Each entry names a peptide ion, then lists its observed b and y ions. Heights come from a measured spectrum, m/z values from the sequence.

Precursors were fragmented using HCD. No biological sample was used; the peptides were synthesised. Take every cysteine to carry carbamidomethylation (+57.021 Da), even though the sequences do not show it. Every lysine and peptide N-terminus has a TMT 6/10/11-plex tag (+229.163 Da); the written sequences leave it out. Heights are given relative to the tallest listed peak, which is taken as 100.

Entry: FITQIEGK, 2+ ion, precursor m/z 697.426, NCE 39
    376.276|42 [y(1)]
    377.239|100 [b(1)]
    433.297|62 [y(2)]
    490.323|51 [b(2)]
    562.340|44 [y(3)]
    591.370|24 [b(3)]
    675.424|56 [y(4)]
    719.429|44 [b(4)]
    803.482|20 [y(5)]
    832.513|20 [b(5)]
    904.530|47 [y(6)]
    961.556|13 [b(6)]
    1017.614|13 [y(7)]

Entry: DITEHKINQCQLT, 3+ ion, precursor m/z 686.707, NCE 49
    120.066|10 [y(1)]
    233.150|3 [y(2)]
    345.197|100 [b(1)]
    413.219|23 [b(5)^2]
    458.281|32 [b(2)]
    559.329|33 [b(3)]
    591.848|13 [b(6)^2]
    648.390|2 [b(7)^2]
    688.371|65 [b(4)]
    705.411|4 [b(8)^2]
    825.430|8 [b(5)]

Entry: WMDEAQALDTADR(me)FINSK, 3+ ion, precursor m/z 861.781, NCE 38
    376.276|58 [y(1)]
    416.250|43 [b(1)]
    463.308|21 [y(2)]
    504.314|70 [y(6)^2]
    547.290|17 [b(2)]
    577.351|37 [y(3)]
    597.346|3 [y(8)^2]
    647.869|100 [y(9)^2]
    662.317|57 [b(3)]
    690.435|22 [y(4)]
    761.925|4 [y(11)^2]
    791.360|27 [b(4)]
    797.444|10 [y(12)^2]
    837.503|23 [y(5)]
    873.920|4 [b(13)^2]
    896.991|12 [y(14)^2]
    961.513|23 [y(15)^2]
    990.455|18 [b(6)]
    1007.620|4 [y(6)]
    1019.026|13 [y(16)^2]
    1061.492|20 [b(7)]
    1084.546|18 [y(17)^2]
    1174.576|8 [b(8)]
    1289.603|22 [b(9)]
    1576.715|7 [b(12)]

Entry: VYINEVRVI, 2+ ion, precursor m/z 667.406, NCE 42
    132.102|5 [y(1)]
    231.170|32 [y(2)]
    329.239|100 [b(1)]
    387.271|15 [y(3)]
    486.340|88 [y(4)]
    492.302|98 [b(2)]
    552.324|24 [b(7)^2]
    601.858|2 [b(8)^2]
    605.386|51 [b(3)]
    615.382|6 [y(5)]
    719.429|51 [b(4)]
    729.425|15 [y(6)]
    842.509|11 [y(7)]
    848.472|58 [b(5)]
    947.540|13 [b(6)]
    1005.573|30 [y(8)]

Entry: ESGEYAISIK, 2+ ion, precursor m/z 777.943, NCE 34
    359.213|58 [b(1)]
    376.276|100 [y(1)]
    446.245|22 [b(2)]
    489.360|32 [y(2)]
    503.266|12 [b(3)]
    576.392|92 [y(3)]
    632.309|53 [b(4)]
    689.476|35 [y(4)]
    760.513|35 [y(5)]
    795.372|48 [b(5)]
    866.409|71 [b(6)]
    923.576|28 [y(6)]
    979.493|54 [b(7)]
    1052.619|6 [y(7)]
    1066.525|31 [b(8)]
    1109.640|13 [y(8)]
    1179.609|10 [b(9)]
    1196.672|29 [y(9)]

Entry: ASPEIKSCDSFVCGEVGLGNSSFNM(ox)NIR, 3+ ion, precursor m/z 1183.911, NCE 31
    175.119|9 [y(1)]
    301.207|9 [b(1)]
    388.239|18 [b(2)]
    542.842|18 [b(6)^2]
    614.335|9 [b(4)]
    723.887|100 [b(9)^2]
    767.403|9 [b(10)^2]
    840.937|36 [b(11)^2]
    890.471|45 [b(12)^2]
    970.487|27 [b(13)^2]
    1063.519|55 [b(15)^2]
    1098.500|9 [y(9)]
    1113.053|55 [b(16)^2]
    1141.563|27 [b(17)^2]
    1155.521|27 [y(10)]
    1198.106|27 [b(18)^2]
    1325.627|27 [y(12)]